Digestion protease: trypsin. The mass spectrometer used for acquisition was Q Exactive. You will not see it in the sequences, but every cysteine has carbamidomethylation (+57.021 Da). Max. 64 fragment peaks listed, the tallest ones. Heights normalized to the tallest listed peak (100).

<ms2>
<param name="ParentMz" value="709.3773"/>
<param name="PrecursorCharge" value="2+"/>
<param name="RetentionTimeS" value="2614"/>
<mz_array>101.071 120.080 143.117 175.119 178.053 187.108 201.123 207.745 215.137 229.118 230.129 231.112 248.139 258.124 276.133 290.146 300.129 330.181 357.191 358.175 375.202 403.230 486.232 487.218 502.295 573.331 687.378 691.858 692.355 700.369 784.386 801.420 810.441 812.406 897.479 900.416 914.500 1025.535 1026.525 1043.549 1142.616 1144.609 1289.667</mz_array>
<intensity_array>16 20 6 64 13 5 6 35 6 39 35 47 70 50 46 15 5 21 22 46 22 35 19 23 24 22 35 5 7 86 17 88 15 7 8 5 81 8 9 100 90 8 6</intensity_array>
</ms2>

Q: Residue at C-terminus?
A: R, arginine.

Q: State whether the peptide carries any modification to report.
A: None to report.

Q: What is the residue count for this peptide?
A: A total of 12 residues.

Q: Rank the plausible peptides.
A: QFVELNNAVLDR (prob. 99%)

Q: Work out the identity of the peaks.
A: 101.071 a1, 120.080 immonium F, 175.119 y1, 201.123 internal VE-CO, 229.118 internal VE, 248.139 a2, 258.124 b2-H2O, 276.133 b2, 290.146 y2, 300.129 internal NNA, 357.191 b3-H2O, 358.175 b3-NH3, 375.202 b3, 403.230 y3, 486.232 b4-H2O, 487.218 b4-NH3, 502.295 y4, 573.331 y5, 687.378 y6, 700.369 precursor-H2O(2+), 784.386 y7-NH3, 801.420 y7, 897.479 y8-NH3, 914.500 y8, 1025.535 y9-H2O, 1026.525 y9-NH3, 1043.549 y9, 1142.616 y10

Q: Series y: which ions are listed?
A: y1, y2, y3, y4, y5, y6, y7, y8, y9 and y10.